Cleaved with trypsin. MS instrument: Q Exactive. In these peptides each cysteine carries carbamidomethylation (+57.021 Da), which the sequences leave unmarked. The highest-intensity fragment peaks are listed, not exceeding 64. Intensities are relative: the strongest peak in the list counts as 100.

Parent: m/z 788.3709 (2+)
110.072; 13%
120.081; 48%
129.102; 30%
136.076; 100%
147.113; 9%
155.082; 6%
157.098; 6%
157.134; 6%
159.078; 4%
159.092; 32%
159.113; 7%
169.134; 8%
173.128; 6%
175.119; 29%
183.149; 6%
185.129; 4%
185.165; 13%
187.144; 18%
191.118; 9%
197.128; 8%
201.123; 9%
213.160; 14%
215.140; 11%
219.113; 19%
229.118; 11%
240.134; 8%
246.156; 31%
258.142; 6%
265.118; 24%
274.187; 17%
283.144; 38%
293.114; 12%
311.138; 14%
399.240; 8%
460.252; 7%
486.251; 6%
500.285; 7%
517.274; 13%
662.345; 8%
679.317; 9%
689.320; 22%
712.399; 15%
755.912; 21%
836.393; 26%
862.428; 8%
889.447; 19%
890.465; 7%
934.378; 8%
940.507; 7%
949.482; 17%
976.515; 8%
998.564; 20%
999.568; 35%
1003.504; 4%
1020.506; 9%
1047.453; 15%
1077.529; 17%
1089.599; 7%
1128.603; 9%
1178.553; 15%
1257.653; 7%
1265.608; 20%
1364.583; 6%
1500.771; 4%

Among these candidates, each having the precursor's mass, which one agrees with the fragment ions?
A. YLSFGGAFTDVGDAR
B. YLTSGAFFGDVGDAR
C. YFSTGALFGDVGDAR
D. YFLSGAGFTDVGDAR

Answer: C

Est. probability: 90%
Assigned peaks:
120.081: immonium F
129.102: VG-CO internal
136.076: immonium Y
157.098: VG internal
157.134: AL-CO internal
159.078: TG internal
175.119: y1
185.129: AL internal
246.156: y2
283.144: a2
311.138: b2
517.274: y5
689.320: y7
836.393: y8
949.482: y9
1020.506: y10
1077.529: y11
1265.608: y13